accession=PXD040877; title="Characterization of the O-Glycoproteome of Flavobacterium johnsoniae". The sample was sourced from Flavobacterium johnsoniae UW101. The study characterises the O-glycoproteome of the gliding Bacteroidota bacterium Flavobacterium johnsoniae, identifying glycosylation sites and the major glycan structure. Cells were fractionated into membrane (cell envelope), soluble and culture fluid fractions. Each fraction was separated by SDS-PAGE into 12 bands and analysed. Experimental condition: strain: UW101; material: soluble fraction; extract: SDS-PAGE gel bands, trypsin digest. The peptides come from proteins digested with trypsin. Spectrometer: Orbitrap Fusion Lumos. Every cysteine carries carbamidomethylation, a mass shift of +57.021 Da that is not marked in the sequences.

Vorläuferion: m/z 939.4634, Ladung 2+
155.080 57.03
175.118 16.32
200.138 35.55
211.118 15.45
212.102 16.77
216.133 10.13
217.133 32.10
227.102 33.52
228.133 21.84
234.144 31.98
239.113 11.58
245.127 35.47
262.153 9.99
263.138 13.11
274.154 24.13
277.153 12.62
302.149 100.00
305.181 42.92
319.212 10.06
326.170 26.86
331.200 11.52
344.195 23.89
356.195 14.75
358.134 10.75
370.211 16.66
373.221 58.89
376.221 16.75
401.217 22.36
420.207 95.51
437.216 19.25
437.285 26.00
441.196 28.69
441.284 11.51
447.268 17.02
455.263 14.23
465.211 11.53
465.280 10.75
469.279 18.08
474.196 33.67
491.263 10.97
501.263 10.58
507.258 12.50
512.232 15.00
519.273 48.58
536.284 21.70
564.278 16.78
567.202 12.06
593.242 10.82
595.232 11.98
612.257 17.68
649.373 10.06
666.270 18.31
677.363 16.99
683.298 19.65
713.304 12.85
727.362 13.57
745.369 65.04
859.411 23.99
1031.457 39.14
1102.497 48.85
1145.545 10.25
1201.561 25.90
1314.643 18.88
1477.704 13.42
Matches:
#1 GPFVYLVAGDNPEVN(deam)ASK | near certain
Chemical formula: C85H128N20O28; Error: -4.5 ppm; Matched intensity: 72%; Protein match: Aminopeptidase N-like protein (Fjoh_1773, A5FJ10); Protein positions: 610-627; Protein's organism: Flavobacterium johnsoniae; Observed mass: 1876.912 Da; Residues the ladder does not order: G1-P2, G9-D10, P12-E13, S17-K18
What each peak is:
* 155.080 = b(2)
* 212.102 = internal NP
* 216.133 = y(2)-H2O
* 217.133 = internal PF-CO
* 227.102 = internal PE
* 228.133 = internal VAG
* 234.144 = y(2)
* 245.127 = internal PF
* 263.138 = internal VY
* 274.154 = a(3)
* 277.153 = internal YL
* 302.149 = b(3)
* 305.181 = y(3)
* 326.170 = internal PEV
* 344.195 = internal PFV
* 358.134 = internal AGDN
* 373.221 = a(4)
* 376.221 = internal VYL
* 401.217 = b(4)
* 420.207 = y(4)
* 441.196 = internal PEVN(deam)
* 501.263 = y(5)-H2O
* 507.258 = internal PFVY
* 512.232 = internal PEVN(deam)A
* 519.273 = y(5)
* 536.284 = a(5)
* 564.278 = b(5)
* 677.363 = b(6)
* 727.362 = y(7)-H2O
* 745.369 = y(7)
* 859.411 = y(8)
* 1031.457 = y(10)
* 1102.497 = y(11)
* 1201.561 = y(12)
* 1314.643 = y(13)
* 1477.704 = y(14)